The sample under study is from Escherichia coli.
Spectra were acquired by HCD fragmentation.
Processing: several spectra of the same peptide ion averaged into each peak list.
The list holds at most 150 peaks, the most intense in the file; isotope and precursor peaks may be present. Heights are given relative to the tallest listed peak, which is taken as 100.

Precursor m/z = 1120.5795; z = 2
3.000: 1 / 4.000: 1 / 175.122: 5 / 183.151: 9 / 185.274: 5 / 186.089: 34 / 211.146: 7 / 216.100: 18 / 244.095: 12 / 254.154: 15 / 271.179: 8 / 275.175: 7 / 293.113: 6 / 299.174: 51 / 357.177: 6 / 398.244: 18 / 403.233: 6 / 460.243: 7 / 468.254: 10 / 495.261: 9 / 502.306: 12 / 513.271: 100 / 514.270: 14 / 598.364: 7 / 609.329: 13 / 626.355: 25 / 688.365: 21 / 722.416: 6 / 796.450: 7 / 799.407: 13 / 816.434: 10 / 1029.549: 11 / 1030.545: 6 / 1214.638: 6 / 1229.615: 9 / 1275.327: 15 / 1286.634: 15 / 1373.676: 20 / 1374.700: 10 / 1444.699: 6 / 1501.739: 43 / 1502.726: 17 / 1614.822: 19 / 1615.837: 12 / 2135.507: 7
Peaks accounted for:
275.175	y2
403.233	y3
502.306	y4
688.365	y6
816.434	y7
1029.549	y9
1229.615	y11
1286.634	y12
1373.676	y13
1444.699	y14
1501.739	y15
1614.822	y16
186.089	b2
299.174	b3
398.244	b4
513.271	b5
626.355	b6
796.450	b8
799.407	y7-NH3
495.261	b5-H2O
271.179	a3
598.364	a6
216.100	int(GAS)
244.095	int(EN)
357.177	int(EVQ)
514.270	b5+i
1030.545	y9+i
1374.700	y13+i
1502.726	y15+i
1615.837	y16+i
Matches: {"(cam)-AGLVDILGASGAENVQGEVQQK": "99%"}
Matched intensity: 83%
Bonds covered: 16 of 21
Source protein: Fructose-1,6-bisphosphatase class 1 (fbp, P0A993)
Location: 43-64